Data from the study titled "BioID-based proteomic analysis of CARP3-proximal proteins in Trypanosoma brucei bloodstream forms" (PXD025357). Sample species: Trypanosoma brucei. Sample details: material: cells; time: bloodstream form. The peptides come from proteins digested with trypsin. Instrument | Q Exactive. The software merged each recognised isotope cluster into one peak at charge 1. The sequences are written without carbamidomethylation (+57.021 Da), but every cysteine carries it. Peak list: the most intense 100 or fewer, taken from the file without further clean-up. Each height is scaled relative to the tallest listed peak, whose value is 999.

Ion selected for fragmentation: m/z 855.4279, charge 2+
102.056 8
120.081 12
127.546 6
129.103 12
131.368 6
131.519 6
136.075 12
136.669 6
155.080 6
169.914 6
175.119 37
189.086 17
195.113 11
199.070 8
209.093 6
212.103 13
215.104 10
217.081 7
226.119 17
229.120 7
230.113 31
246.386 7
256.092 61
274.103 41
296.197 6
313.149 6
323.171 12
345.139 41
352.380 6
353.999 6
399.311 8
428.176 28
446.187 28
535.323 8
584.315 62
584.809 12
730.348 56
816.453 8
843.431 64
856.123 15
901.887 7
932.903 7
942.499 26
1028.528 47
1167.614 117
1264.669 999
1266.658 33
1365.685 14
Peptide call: DTGATPPQVISSFFSR [99%]
Mods: none
Backbone bonds with an ion: 9 of 15
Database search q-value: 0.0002
Observed mass: 1708.841 Da
Order not fixed by the main ion series: D1-T2, P7-Q8, S11-S15
Explained peaks: 1264.669 y11+, 1167.614 y10+, 843.431 y7+, 584.315 y10++, 256.092 b3-H2O+, 730.348 y6+, 345.139 b4+, 274.103 b3+, 175.119 y1+, 230.113 int. TGA, 428.176 b5-H2O+, 446.187 b5+, 942.499 y8+, 189.086 a2+, 226.119 int. PQ, 212.103 int. TGA-H2O, 120.081 imm F, 323.171 int. PPQ, 195.113 int. PP, 199.070 b2-H2O+, 535.323 int. PPQVI, 217.081 b2+